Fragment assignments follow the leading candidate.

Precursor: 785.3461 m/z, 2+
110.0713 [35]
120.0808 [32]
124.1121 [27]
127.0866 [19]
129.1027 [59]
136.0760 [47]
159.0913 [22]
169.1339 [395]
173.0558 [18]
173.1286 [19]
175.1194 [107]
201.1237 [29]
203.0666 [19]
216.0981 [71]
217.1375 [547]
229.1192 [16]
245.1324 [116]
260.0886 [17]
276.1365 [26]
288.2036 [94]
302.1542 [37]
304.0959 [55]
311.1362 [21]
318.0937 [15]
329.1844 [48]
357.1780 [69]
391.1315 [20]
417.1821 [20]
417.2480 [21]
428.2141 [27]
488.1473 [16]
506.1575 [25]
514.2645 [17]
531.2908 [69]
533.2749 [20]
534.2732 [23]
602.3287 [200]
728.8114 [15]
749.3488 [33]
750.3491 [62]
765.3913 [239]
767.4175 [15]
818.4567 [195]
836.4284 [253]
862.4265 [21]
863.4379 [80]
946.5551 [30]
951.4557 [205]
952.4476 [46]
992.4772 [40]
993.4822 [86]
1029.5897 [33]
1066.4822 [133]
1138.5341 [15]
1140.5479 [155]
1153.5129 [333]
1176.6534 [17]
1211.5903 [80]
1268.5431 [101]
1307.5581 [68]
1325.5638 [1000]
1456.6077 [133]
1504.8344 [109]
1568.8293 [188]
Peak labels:
| m/z | ion |
|---|---|
| 136.0760 | Y immonium |
| 173.0558 | int(GD) |
| 175.1194 | y1 |
| 203.0666 | int(DS) |
| 217.1375 | a2 |
| 245.1324 | b2 |
| 260.0886 | int(GDS) |
| 288.2036 | y2 |
| 302.1542 | b3 |
| 304.0959 | int(MGD) |
| 318.0937 | int(DSD) |
| 357.1780 | int(NEL) |
| 391.1315 | int(MGDS) |
| 417.1821 | b4 |
| 417.2480 | y3 |
| 428.2141 | int(ANEL) |
| 514.2645 | y4-NH3 |
| 531.2908 | y4 |
| 602.3287 | y5 |
| 728.8114 | y13^2 |
| 765.3913 | y6 |
| 836.4284 | y7 |
| 951.4557 | y8 |
| 1066.4822 | y9 |
| 1153.5129 | y10 |
| 1268.5431 | y11 |
| 1307.5581 | y12-H2O |
| 1325.5638 | y12 |
| 1456.6077 | y13 |
Sequence: IMGDSDDAYANELR
Reliability: near certain, 99%
Modifications: none
Molecular formula: C64H100N18O26S
Calculated monoisotopic mass: 1568.6777 Da
Precursor error: -0.0 ppm
Stretches of unproven order: none

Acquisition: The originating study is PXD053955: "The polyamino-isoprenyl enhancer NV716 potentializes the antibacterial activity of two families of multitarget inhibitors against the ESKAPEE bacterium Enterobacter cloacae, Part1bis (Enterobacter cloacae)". The origin of the sample is Enterobacter cloacae. Recorded for this sample: strain: ATCC 23355; material: cell lysate; extract: streptavidin enrichment of click-labelled proteins. Digested with trypsin. The mass spectrometer used for acquisition was Q Exactive Plus. Where isotope peaks gave a fragment's charge, it was converted to its singly charged m/z.